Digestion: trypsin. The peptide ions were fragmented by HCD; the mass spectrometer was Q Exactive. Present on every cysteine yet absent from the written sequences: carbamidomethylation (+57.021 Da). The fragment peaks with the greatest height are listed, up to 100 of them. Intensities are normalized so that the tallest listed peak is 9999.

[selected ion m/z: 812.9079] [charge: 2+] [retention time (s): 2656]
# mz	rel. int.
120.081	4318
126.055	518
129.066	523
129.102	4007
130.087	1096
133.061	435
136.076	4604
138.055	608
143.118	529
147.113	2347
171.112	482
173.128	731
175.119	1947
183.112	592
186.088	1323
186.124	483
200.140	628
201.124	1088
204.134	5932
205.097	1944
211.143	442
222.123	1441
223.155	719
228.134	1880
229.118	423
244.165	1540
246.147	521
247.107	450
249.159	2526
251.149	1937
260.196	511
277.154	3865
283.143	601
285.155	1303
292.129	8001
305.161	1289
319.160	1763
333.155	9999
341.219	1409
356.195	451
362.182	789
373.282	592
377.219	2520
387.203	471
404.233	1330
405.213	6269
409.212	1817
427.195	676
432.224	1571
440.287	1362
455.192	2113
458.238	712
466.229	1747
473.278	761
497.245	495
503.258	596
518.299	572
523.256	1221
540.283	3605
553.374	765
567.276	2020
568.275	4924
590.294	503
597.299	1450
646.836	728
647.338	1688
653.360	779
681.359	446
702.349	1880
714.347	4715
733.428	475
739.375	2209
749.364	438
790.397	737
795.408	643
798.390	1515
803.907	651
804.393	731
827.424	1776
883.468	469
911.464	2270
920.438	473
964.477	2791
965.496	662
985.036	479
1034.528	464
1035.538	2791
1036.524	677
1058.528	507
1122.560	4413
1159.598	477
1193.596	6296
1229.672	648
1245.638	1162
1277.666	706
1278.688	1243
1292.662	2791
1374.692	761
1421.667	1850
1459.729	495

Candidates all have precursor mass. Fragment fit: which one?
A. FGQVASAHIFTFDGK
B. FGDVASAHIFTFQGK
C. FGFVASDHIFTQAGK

A, namely FGQVASAHIFTFDGK.

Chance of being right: 0.99
Peak annotations: 120.081 = imm. F | 129.102 = y1-H2O | 130.087 = y1-NH3 | 143.118 = int(VA-CO) | 147.113 = y1 | 171.112 = int(VA) | 186.088 = int(GQ) | 186.124 = y2-H2O | 200.140 = int(QV-CO) | 204.134 = y2 | 205.097 = b2 | 223.155 = int(HI-CO) | 228.134 = int(QV) | 251.149 = int(HI) | 285.155 = int(GQV) | 305.161 = a3 | 319.160 = y3 | 333.155 = b3 | 356.195 = int(GQVA) | 405.213 = y7-H2O++ | 432.224 = b4 | 466.229 = y4 | 503.258 = b5 | 567.276 = y5 | 590.294 = b6 | 597.299 = y11++ | 646.836 = y12++ | 702.349 = b13-H2O++ | 714.347 = y6 | 739.375 = y14++ | 798.390 = b8 | 803.907 = precursor-H2O++ | 804.393 = precursor-NH3++ | 827.424 = y7 | 911.464 = b9 | 964.477 = y8 | 1035.538 = y9 | 1058.528 = b10 | 1122.560 = y10 | 1159.598 = b11 | 1193.596 = y11 | 1292.662 = y12 | 1421.667 = b13 | 1459.729 = y14-H2O